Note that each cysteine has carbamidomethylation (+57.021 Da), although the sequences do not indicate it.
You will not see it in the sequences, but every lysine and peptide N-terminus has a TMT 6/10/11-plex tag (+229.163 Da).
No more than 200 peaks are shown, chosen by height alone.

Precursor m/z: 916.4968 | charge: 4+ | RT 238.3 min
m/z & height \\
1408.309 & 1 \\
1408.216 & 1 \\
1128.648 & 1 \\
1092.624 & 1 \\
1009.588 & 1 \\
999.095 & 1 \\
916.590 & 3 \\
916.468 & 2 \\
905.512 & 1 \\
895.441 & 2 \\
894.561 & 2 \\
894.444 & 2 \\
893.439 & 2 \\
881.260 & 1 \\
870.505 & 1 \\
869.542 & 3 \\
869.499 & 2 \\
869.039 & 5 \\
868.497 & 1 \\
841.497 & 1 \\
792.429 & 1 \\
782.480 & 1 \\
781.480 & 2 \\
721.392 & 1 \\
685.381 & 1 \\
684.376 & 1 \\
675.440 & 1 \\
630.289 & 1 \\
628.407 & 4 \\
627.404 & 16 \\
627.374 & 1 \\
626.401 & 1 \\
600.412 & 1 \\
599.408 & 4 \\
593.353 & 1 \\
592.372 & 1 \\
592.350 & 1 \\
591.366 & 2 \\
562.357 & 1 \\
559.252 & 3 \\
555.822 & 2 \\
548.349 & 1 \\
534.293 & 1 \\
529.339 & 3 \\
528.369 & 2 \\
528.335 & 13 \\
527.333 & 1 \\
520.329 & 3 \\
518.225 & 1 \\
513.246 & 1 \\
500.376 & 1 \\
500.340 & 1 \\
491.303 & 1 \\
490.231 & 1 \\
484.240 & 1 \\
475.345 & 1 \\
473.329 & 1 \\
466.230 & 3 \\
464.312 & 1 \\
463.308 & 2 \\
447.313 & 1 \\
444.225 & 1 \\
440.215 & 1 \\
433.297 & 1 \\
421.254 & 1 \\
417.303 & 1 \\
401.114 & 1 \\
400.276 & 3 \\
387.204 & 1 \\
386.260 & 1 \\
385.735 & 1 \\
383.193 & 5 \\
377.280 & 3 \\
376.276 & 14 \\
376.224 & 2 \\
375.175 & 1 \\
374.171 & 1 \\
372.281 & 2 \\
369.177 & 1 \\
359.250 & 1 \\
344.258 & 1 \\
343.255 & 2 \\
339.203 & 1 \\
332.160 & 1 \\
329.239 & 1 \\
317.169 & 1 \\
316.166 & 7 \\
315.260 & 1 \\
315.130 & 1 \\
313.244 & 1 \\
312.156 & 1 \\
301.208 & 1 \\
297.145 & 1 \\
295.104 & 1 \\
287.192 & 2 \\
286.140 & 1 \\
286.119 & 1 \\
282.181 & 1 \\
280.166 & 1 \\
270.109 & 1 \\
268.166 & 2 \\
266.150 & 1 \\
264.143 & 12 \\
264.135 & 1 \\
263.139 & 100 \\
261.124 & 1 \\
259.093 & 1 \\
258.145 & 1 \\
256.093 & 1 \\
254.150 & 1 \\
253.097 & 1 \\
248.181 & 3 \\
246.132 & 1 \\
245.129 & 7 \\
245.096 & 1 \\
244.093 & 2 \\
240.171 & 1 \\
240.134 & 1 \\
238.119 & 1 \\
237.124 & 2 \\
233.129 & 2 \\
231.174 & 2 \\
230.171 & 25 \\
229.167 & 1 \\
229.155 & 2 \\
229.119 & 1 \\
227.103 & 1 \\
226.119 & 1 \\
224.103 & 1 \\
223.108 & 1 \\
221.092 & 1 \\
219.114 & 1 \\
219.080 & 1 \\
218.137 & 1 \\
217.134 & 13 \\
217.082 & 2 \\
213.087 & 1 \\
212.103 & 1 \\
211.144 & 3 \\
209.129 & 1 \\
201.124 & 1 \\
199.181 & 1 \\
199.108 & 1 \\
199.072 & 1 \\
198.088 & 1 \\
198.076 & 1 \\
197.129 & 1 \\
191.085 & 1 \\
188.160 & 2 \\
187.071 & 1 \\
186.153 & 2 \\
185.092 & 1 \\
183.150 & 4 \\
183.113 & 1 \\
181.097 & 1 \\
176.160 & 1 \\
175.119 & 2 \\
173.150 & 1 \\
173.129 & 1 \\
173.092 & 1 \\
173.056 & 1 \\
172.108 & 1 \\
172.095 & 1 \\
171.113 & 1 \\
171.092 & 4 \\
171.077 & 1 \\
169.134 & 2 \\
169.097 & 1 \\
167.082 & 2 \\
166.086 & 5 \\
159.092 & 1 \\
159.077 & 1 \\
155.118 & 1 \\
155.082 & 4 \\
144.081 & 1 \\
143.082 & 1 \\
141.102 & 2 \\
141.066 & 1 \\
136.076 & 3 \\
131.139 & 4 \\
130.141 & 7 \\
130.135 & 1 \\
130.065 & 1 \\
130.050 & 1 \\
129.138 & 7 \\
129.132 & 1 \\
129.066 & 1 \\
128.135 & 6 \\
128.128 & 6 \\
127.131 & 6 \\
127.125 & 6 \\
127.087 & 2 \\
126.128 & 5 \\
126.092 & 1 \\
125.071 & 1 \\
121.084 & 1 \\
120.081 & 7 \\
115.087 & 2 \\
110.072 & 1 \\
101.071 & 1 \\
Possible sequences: {"GLQVPGLDTVGIKPYAGEVM[Oxidation]APFAAGDASLPF": 0.85}
Mass error: +3.0 ppm; Species: Emiliania huxleyi; Neutral mass: 3661.958 Da; Termini: one end was not made by the enzyme; Order not fixed by the main ion series: P5-G6, T9-K13, P14-Y15, A16-D27, A28-S29
Explained peaks: 101.071 -> imm. Q, 115.087 -> int AA-28, 120.081 -> imm. F, 121.084 -> imm. F isotope, 126.128 -> reporter ion, 127.087 -> int PG-28, 127.125 -> reporter ion, 127.131 -> reporter ion, 128.128 -> reporter ion, 128.135 -> reporter ion, 129.066 -> int AG, 129.132 -> reporter ion, 129.138 -> reporter ion, 130.135 -> reporter ion, 130.141 -> reporter ion, 131.139 -> reporter ion, 136.076 -> imm. Y, 141.066 -> int AS-18, 141.102 -> int AP-28, 143.082 -> int AA, 155.082 -> int PG, 159.077 -> int AS, 166.086 -> y1, 169.097 -> int AP, 169.134 -> int VP-28, 171.113 -> int GL, 173.056 -> int GD, 173.129 -> int TV-28, 183.113 -> int TV-18, 183.150 -> int LP-28, 187.071 -> int GE, 191.085 -> int M[Oxidation]A-28, 197.129 -> int VP, 199.072 -> int DT-18, 201.124 -> int TV, 211.144 -> int LP, 217.082 -> int DT, 219.080 -> int M[Oxidation]A, 219.114 -> int FA, 229.119 -> int LD, 230.171 -> intact tag, 231.174 -> intact tag isotope, 233.129 -> int PY-28, 240.134 -> int TVG-18, 244.093 -> int AGD, 245.096 -> int AGD isotope, 245.129 -> y2-18, 246.132 -> y2-18 isotope, 254.150 -> int VPG, 258.145 -> int TVG, 261.124 -> int PY, 263.139 -> y2, 264.143 -> y2 isotope, 268.166 -> int PGL, 286.140 -> int GLD, 287.192 -> b1, 315.130 -> int AAGD, 316.166 -> int APF, 317.169 -> int APF isotope, 332.160 -> int PYA, 372.281 -> a2, 376.224 -> y3, 383.193 -> int PGLD, 387.204 -> int APFA, 400.276 -> b2, 444.225 -> int PFAAG, 484.240 -> int PGLDT, 500.340 -> a3, 518.225 -> int PYAGE, 528.335 -> b3, 528.369 -> int GIK, 529.339 -> b3 isotope, 534.293 -> y5, 559.252 -> int PFAAGD, 599.408 -> a4, 600.412 -> a4 isotope, 627.404 -> b4, 628.407 -> b4 isotope, 781.480 -> b6, 782.480 -> b6 isotope, 869.039 -> b13(2+), 869.542 -> b13(2+) isotope, 894.561 -> b7, 999.095 -> b15(2+), 1009.588 -> b8, 1092.624 -> b9-18

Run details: Biological source: Emiliania huxleyi. For digestion, trypsin was used. Tandem mass spectra were obtained on Q Exactive HF by means of HCD fragmentation.